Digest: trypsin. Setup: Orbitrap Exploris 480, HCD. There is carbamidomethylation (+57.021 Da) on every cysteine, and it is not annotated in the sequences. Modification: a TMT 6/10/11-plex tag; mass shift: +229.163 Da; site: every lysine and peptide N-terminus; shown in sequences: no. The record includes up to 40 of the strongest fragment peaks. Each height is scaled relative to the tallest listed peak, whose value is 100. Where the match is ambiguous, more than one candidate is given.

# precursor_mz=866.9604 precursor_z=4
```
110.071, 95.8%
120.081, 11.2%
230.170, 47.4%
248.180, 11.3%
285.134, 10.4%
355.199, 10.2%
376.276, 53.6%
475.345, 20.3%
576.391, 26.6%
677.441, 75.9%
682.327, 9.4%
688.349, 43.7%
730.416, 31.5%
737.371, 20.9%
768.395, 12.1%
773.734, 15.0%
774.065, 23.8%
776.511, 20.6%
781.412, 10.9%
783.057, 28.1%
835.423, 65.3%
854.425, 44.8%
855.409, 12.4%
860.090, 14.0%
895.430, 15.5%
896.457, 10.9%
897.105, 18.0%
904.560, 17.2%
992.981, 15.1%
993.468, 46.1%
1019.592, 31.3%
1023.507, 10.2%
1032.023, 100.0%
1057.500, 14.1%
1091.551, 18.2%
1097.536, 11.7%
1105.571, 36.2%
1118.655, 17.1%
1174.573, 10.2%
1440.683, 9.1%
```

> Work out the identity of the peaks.
376.28 y1; 475.35 y2; 576.39 y3; 677.44 y4; 776.51 y5; 904.56 y6; 1019.59 y7; 1118.66 y8; 730.42 b8 2+; 1032.02 b13 2+; 688.35 b13 3+; 1105.57 b14 2+; 737.37 b14 3+; 783.06 b15 3+; 854.43 b17 3+; 897.11 b18 3+; 1023.51 b13-NH3 2+; 285.13 internal FH; 110.07 Imm-H; 120.08 Imm-F; 230.17 intact tag

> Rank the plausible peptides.
1) ERPFEVKDTEEEDFHVDQVTTVK, confident, 99%

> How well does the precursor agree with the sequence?
Calc. m/z 866.9593, error +1.3 ppm.

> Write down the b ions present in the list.
b8, b13, b14, b15, b17 and b18.

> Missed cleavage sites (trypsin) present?
The number of missed sites is 1: after K7.

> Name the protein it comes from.
Alpha-1-antitrypsin (SERPINA1, P01009), residues 219 to 241.